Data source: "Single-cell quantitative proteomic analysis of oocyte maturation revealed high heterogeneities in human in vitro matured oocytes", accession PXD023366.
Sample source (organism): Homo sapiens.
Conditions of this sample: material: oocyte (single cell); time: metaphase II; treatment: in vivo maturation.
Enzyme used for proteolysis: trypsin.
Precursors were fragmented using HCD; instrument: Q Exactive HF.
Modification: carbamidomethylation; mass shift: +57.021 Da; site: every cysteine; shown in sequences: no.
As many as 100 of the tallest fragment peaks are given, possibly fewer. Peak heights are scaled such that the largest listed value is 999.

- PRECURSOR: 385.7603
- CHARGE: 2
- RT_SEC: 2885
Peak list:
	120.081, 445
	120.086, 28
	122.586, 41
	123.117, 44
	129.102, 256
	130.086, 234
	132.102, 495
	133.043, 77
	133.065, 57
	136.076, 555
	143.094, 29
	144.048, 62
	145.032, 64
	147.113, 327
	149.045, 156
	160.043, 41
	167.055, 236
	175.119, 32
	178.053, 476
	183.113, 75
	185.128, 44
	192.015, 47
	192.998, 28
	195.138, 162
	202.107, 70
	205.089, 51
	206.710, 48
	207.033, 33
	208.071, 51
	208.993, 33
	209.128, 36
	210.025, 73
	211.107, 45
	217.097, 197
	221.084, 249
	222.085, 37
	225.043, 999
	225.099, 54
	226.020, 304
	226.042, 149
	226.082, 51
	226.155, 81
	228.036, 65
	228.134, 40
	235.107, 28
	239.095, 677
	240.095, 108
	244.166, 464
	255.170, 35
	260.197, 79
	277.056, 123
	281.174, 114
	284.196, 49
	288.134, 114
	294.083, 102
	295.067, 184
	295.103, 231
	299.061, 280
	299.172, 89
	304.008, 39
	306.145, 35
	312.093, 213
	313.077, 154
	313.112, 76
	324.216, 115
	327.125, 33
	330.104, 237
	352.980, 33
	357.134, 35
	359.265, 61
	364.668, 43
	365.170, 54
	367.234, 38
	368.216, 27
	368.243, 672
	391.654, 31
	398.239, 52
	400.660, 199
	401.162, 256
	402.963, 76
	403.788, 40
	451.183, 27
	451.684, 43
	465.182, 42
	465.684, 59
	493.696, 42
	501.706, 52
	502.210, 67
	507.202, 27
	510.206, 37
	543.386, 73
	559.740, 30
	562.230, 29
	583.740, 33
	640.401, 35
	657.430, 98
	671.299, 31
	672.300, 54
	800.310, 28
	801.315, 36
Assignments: y1 +K (147.113); y2 +I (260.197); y3 +V (359.265); y5 +AI (543.386); y6 +N (657.430); b2 +LN (228.134); b3 +A (299.172); y1-18 (129.102); y1-17 (130.086); y6-17 (640.401); b2-17 (211.107)
Candidate: LNAIVIK (80%) or something unlisted (20%)
Neutral mass: 769.506 Da